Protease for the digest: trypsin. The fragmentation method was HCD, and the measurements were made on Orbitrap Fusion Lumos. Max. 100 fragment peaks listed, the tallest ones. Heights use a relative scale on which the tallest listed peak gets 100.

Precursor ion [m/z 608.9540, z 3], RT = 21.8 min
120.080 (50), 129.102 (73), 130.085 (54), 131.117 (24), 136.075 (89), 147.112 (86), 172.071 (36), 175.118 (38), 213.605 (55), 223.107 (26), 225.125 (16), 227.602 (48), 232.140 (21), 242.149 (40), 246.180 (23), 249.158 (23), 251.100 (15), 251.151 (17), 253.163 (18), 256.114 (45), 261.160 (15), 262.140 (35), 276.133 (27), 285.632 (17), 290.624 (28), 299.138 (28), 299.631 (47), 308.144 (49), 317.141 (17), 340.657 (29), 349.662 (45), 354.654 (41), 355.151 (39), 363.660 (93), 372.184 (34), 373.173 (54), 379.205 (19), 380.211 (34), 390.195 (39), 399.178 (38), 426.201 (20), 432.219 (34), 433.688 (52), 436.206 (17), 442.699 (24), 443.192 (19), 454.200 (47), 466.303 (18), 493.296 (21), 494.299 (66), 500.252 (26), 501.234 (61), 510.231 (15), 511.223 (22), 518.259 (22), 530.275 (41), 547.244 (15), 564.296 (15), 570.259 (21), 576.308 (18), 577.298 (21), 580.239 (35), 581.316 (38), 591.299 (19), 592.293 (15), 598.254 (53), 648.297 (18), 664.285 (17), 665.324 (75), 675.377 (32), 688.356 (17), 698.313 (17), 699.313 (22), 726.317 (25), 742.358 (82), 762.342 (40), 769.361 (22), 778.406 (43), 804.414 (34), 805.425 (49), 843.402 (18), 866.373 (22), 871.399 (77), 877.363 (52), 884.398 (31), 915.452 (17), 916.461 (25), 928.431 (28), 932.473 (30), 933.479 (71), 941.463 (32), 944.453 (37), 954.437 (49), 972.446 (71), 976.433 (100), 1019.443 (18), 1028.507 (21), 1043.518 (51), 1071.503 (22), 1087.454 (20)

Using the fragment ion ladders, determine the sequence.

Precursor m/z 608.9540, charge 3+, neutral mass 1823.840 Da.

y ions, from the C-terminus, starting at water plus a proton (19.018):
y1 147.112: +128.094 = K
y2 262.140: +115.028 = D
y3 390.195: +128.055 = Q
y4 518.259: +128.064 = Q
y5 665.324: +147.065 = F
y6 778.406: +113.082 = L/I
y7 941.463: +163.057 = Y
y8 1028.507: +87.044 = S
From the last y ion to the whole peptide (MH+): 796.34 = a gap of unknown composition

b series, N-terminal end first, starting from the mass of a proton (1.007):
b2 317.141: +316.134 = a gap, perhaps C(+57.02) + R
b3 454.200: +137.059 = H
b4 511.223: +57.023 = G
b5 598.254: +87.031 = S
b6 726.317: +128.063 = Q

Joining the ladders at b 726.317 and y 1028.507: 71.03 = A

Result: {316.134}HGSQASYLFQQDK, incomplete where a mass is shown. Any L could be I.

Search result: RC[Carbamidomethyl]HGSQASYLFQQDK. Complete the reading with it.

RC[Carbamidomethyl] accounts for the 316.134 gap (calc. 316.132).
Peptide mass: 1823.837 Da (calculated).

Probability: 99%
Assignments:
  147.112 y1
  262.140 y2
  390.195 y3
  518.259 y4
  665.324 y5
  778.406 y6
  941.463 y7
  1028.507 y8
  317.141 b2
  454.200 b3
  227.602 b3^2
  511.223 b4
  256.114 b4^2
  598.254 b5
  299.631 b5^2
  726.317 b6
  363.660 b6^2
  399.178 b7^2
  442.699 b8^2
  129.102 y1-18
  130.085 y1-17
  372.184 y3-18
  373.173 y3-17
  500.252 y4-18
  501.234 y4-17
  648.297 y5-17
  580.239 b5-18
  290.624 b5-18^2
  354.654 b6-18^2
  355.151 b6-17^2
  866.373 b8-18
  433.688 b8-18^2
  426.201 a3
  570.259 a5
  698.313 a6
  261.160 int LF
  276.133 int FQ
  120.080 imm. F
  136.075 imm. Y